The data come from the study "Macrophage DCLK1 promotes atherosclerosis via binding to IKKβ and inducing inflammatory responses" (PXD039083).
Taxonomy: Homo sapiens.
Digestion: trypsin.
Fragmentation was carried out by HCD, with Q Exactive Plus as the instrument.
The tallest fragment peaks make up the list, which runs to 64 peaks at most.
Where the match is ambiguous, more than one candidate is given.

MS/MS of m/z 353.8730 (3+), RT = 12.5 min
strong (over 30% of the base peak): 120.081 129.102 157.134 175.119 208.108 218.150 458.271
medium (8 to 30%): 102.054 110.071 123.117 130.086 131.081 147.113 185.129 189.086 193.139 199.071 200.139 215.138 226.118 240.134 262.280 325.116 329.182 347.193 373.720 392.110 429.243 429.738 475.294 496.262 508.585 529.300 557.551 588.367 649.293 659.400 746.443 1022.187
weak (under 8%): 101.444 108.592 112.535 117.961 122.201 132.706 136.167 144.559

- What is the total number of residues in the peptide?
  10 residues.

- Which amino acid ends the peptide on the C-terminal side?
  The residue is lysine (K).

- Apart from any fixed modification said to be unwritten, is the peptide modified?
  Modifications to report: none.

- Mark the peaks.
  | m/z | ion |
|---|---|
| 147.113 | y1 +K |
| 218.150 | y2 +A |
| 347.193 | y3 +E |
| 475.294 | y4 +K |
| 588.367 | y5 +L |
| 659.400 | y6 +A |
| 746.443 | y7 +S |
| 373.720 | y7²⁺ |
| 185.129 | b2 +AL |
| 129.102 | y1-H2O |
| 130.086 | y1-NH3 |
| 200.139 | y2-H2O |
| 329.182 | y3-H2O |
| 429.243 | y8-H2O²⁺ |
| 429.738 | y8-NH3²⁺ |
| 157.134 | a2 |
| 102.054 | imm. E |

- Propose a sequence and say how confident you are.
  ALESALKEAK
Match confidence: secure

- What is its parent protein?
  Kinesin-1 heavy chain (KIF5B, P33176), residues 876 to 885; number of other genes with the same peptide: 1.